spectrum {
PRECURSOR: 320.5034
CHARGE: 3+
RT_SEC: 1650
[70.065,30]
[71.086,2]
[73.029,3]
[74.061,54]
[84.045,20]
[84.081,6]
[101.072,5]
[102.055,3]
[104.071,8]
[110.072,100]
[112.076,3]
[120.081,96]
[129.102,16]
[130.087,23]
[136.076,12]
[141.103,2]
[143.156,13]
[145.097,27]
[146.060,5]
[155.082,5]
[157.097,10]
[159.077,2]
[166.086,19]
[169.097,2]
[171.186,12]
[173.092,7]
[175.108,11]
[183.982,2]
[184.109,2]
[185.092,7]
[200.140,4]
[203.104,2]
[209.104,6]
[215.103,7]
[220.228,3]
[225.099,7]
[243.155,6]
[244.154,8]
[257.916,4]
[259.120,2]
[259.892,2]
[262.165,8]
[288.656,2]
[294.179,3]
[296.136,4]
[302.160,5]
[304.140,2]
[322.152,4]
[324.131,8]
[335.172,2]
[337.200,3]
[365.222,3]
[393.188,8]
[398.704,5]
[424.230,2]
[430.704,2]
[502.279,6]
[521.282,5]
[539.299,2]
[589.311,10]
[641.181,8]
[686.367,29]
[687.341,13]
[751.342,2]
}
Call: TTAPSHAKF (confidence 99%)
Molecular formula: C43H66N12O13 | Monoisotopic mass: 958.4872 Da | Share of listed intensity explained: 67% | Bond coverage: 7 of 8 | Source protein: Serine/threonine-protein phosphatase 1 regulatory subunit 10 (PPP1R10, Q96QC0) | Protein positions: 200-208 | Precursor neutral mass: 958.488 Da
Fragment annotation:
70.07 → immonium P
74.06 → a1
84.08 → immonium K-17
110.07 → immonium H
120.08 → immonium F
141.10 → int AP-28
145.10 → int TA-28
155.08 → int TA-18
166.09 → y1
169.10 → int AP
173.09 → int TA
175.11 → a2
185.09 → b2-18
200.14 → int AK
203.10 → b2
209.10 → int HA
225.10 → int SH
294.18 → y2
296.14 → int SHA
304.14 → int PSH-18
322.15 → int PSH
335.17 → y6-17^2
337.20 → int HAK
365.22 → y3
393.19 → int APSH
424.23 → int SHAK
502.28 → y4
521.28 → int PSHAK
589.31 → y5
686.37 → y6

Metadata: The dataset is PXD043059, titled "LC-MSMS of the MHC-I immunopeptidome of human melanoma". This sample is of Homo sapiens origin. Recorded for this sample: extract: MHC class I immunoprecipitated peptides. Take into account that no protease digestion was applied to these peptides. For these measurements the instrument was orbitrap.